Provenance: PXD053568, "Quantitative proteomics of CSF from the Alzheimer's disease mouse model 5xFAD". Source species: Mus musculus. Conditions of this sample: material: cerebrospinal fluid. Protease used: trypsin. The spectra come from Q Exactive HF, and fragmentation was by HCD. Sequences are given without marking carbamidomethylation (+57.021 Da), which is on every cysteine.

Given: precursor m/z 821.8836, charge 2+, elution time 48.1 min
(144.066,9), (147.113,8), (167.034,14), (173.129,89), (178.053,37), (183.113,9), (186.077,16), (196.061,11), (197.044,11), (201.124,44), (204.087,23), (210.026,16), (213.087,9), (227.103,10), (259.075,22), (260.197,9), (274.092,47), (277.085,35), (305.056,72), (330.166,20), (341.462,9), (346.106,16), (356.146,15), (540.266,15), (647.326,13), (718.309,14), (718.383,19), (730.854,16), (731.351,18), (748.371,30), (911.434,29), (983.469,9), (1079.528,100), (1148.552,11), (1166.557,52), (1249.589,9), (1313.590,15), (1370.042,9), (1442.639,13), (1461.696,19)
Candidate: TVEM[+15.9949]SPAYTEEELK [99%]
Modified residues: oxidation on M4; Calculated mass: 1641.7444 Da; Protein: Nucleobindin-1 (Nucb1, Q02819); Position in protein: 334-347; Protein's organism: Mus musculus; Observed mass: 1641.753 Da; Stretches of unproven order: T1-V2, P6-A7
Interpreted peaks: 147.113 y1, 260.197 y2, 647.326 y5, 748.371 y6, 911.434 y7, 1079.528 y9, 540.266 y9^2+, 1166.557 y10, 1313.590 y11, 1442.639 y12, 201.124 b2, 330.166 b3, 731.351 y6-NH3, 1148.552 y10-H2O, 1249.589 y11-CH4SO, 183.113 b2-H2O, 173.129 a2, 259.075 int EM[+15.9949]-H2O, 277.085 int EM[+15.9949]